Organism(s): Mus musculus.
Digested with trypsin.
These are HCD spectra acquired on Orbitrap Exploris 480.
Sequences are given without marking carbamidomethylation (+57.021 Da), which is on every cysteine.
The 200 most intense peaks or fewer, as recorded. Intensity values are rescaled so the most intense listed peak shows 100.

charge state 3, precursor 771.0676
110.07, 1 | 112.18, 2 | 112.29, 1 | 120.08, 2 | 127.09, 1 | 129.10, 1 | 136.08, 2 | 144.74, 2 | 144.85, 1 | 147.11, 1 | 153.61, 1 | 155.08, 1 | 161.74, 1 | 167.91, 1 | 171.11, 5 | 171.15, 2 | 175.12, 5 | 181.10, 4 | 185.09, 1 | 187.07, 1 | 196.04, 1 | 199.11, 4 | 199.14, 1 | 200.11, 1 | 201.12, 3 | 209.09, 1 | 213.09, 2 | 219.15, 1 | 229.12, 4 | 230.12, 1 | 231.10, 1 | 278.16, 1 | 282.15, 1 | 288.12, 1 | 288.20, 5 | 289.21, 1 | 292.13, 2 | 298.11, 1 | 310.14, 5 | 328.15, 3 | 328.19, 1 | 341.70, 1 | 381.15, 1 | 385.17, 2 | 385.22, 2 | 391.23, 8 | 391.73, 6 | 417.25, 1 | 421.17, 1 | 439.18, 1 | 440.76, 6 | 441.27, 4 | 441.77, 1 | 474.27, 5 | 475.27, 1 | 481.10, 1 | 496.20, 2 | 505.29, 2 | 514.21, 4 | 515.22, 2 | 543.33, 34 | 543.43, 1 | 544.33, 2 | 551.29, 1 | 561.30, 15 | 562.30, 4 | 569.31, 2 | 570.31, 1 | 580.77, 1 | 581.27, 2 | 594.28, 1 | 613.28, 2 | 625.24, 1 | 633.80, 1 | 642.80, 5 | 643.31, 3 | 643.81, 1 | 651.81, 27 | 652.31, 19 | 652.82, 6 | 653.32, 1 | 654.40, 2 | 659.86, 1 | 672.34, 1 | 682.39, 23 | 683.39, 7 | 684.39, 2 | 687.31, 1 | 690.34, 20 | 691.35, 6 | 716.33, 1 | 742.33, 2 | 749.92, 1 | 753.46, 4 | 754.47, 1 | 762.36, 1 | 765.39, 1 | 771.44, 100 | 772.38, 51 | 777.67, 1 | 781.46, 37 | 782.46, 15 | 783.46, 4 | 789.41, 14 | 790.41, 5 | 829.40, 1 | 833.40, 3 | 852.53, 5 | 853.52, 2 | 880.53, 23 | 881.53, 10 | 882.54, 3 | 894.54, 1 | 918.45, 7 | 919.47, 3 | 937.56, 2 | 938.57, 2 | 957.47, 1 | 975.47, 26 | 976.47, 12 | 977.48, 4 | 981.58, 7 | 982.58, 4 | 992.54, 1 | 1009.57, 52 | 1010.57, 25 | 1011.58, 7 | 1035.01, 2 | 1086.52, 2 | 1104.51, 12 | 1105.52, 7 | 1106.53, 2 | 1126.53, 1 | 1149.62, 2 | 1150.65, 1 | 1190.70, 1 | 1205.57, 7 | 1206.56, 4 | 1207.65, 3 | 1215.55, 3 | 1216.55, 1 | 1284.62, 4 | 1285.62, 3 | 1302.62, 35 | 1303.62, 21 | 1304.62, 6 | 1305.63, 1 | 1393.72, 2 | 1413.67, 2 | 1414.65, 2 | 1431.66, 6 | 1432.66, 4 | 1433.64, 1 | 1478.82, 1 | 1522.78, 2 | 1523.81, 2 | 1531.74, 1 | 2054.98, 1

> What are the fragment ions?
175.12 y1, 288.20 y2, 417.25 y3, 474.27 y4, 561.30 y5, 690.34 y6, 789.41 y7, 918.45 y8, 975.47 y9, 1104.51 y10, 1205.57 y11, 1302.62 y12, 651.81 y12++, 1431.66 y13, 716.33 y13++, 385.22 b3, 569.31 b5, 682.39 b6, 341.70 b6++, 781.46 b7, 391.23 b7++, 880.53 b8, 440.76 b8++, 1009.57 b9, 505.29 b9++, 1522.78 b14, 919.47 b17++, 957.47 y9-H2O, 594.28 y11-H2O++, 642.80 y12-H2O++, 551.29 b5-H2O, 992.54 b9-NH3, 659.86 b12-H2O++, 654.40 a6, 753.46 a7, 852.53 a8, 981.58 a9, 765.39 p-NH3+++, 171.11 int PT-CO, 171.15 int VV-CO, 181.10 int PT-H2O, 185.09 int PS, 187.07 int EG, 199.11 int PT, 199.14 int VV, 201.12 int SI, 213.09 int TE-H2O, 229.12 int VE, 231.10 int TE, 288.12 int TEG, 310.14 int EPT-H2O, 328.15 int EPT, 385.17 int PTEG, 441.27 int IVVE, 514.21 int PTEGE, 613.28 int PTEGEV, 200.11 int PT isotope, 230.12 int VE isotope, 289.21 y2 isotope, 391.73 b7++ isotope, 475.27 y4 isotope, 515.22 int PTEGE isotope, 562.30 y5 isotope, 570.31 b5 isotope, 643.31 y12-H2O++ isotope, 643.81 y12-H2O++ 2nd isotope, 652.31 y12++ isotope, 652.82 y12++ 2nd isotope, 653.32 y12++ 3rd isotope, 683.39 b6 isotope, 684.39 b6 2nd isotope, 691.35 y6 isotope, 754.47 a7 isotope, 782.46 b7 isotope, 783.46 b7 2nd isotope, 790.41 y7 isotope, 881.53 b8 isotope, 882.54 b8 2nd isotope, 976.47 y9 isotope, 977.48 y9 2nd isotope, 982.58 a9 isotope, 1010.57 b9 isotope, 1011.58 b9 2nd isotope, 1105.52 y10 isotope, 1106.53 y10 2nd isotope, 1303.62 y12 isotope, 1304.62 y12 2nd isotope, 1305.63 y12 3rd isotope, 1432.66 y13 isotope

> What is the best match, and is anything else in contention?
DRLPSIVVEPTEGEVESGELR, 98%

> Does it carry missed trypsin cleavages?
Missed after R2; count 1.